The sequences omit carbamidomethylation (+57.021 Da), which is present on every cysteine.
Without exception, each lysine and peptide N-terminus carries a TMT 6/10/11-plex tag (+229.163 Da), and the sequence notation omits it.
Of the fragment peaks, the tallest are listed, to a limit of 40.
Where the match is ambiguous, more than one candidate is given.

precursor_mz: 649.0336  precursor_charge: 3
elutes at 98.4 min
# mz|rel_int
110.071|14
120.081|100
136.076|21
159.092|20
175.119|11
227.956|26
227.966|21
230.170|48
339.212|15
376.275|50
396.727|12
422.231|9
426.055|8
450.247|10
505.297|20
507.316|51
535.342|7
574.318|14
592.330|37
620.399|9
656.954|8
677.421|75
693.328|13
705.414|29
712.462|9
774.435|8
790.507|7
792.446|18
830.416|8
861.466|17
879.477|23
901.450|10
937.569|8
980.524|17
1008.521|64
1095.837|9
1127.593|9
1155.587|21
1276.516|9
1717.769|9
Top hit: FQSISSEFLGLMK (0.99)
Modified residues: only the fixed ones
Chemical formula: C84[13C]8H147N17[15N]2O24S
Explained intensity: 73%
Bond coverage: 11 of 12
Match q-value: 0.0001
Species: Drosophila melanogaster
Measured neutral mass: 1944.079 Da
Assignments: F immonium = 120.081; cleaved tag = 230.170; y4 2+ = 339.212; y1 = 376.275; b2 = 505.297; y2 = 507.316; b3-H2O = 574.318; b3 = 592.330; y3 = 620.399; y4 = 677.421; b4 = 705.414; b5-H2O = 774.435; y5 = 790.507; b5 = 792.446; b6-H2O = 861.466; b6 = 879.477; y6 = 937.569; a7 = 980.524; b7 = 1008.521; a8 = 1127.593; b8 = 1155.587

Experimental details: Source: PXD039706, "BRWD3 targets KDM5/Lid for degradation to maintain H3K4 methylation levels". The sample originates from Drosophila melanogaster. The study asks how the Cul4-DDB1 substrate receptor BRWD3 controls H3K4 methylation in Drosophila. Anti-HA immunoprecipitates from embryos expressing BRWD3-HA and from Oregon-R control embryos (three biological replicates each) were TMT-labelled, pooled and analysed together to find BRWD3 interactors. Conditions of this sample: material: embryos; time: 18-24 h after egg laying; extract: anti-HA immunoprecipitation; mixed conditions: BRWD3-HA IP and Oregon-R control IP, 3 replicates each. Proteolysis: trypsin. Peptides were fragmented with HCD and the spectra were recorded on Orbitrap Fusion.